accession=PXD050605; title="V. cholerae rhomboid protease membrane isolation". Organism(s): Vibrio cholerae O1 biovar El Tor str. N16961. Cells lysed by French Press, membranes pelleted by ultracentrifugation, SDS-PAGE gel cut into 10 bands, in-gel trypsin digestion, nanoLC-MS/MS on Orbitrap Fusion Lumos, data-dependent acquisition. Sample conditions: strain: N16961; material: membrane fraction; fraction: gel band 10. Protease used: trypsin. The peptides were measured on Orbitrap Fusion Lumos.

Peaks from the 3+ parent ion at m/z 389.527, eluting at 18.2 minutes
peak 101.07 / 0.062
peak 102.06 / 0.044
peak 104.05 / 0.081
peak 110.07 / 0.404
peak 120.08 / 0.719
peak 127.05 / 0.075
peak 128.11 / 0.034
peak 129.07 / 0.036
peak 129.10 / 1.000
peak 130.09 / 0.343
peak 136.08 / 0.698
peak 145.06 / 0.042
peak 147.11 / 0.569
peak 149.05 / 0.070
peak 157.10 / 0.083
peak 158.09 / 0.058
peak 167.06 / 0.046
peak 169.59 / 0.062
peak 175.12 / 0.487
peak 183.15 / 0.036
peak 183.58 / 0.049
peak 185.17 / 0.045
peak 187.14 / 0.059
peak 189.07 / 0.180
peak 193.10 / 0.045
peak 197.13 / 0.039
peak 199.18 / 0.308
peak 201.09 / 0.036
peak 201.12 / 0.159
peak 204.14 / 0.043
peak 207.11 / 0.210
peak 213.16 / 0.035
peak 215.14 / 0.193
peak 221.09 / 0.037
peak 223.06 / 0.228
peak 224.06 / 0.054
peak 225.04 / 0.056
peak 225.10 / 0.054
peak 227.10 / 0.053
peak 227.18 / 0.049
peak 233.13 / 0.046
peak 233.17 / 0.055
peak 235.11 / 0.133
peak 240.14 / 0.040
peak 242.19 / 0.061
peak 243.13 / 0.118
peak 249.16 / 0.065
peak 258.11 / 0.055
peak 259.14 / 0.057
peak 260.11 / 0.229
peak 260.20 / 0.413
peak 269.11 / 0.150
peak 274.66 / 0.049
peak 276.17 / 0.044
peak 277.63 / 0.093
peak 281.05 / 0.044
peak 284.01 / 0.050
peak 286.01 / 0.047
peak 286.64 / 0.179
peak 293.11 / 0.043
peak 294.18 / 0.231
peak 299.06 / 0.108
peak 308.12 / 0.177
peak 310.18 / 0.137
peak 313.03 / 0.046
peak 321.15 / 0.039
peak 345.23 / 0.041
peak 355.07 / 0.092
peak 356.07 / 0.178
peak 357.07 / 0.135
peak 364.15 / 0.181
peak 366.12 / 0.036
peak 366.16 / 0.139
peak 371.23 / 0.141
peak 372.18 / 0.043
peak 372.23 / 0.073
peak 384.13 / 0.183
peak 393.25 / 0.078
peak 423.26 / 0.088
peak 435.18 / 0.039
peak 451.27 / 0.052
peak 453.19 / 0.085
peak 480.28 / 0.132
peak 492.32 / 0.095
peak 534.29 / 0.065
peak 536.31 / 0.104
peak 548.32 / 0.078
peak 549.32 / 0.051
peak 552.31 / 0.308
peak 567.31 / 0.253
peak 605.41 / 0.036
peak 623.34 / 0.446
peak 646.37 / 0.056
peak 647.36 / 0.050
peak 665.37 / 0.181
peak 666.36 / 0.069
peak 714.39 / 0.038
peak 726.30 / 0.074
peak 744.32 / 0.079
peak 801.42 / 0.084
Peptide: PMHSFSGYLK
Conf.: secure, 99%
Not ruled out: none found
Modifications: none
Elemental formula: C54H79N13O14S
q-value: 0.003
From protein: DPS family protein (VC_0139, Q9KVK4)
Position in protein: 78-87
Species: Vibrio cholerae
Neutral mass: 1165.559 Da
Stretches of unproven order: P1-H3
Peaks accounted for: 147.11 [y1 +K], 260.20 [y2 +L], 423.26 [y3 +Y], 480.28 [y4 +G], 567.31 [y5 +S], 714.39 [y6 +F], 801.42 [y7 +S], 366.16 [b3 +PMH], 183.58 [b3 2+], 453.19 [b4 +S], 227.10 [b4 2+], 744.32 [b7 +FSG], 129.10 [y1-H2O], 130.09 [y1-NH3], 242.19 [y2-H2O], 435.18 [b4-H2O], 726.30 [b7-H2O], 308.12 [internal SGY], 104.05 [Imm-M], 110.07 [Imm-H], 120.08 [Imm-F], 136.08 [Imm-Y]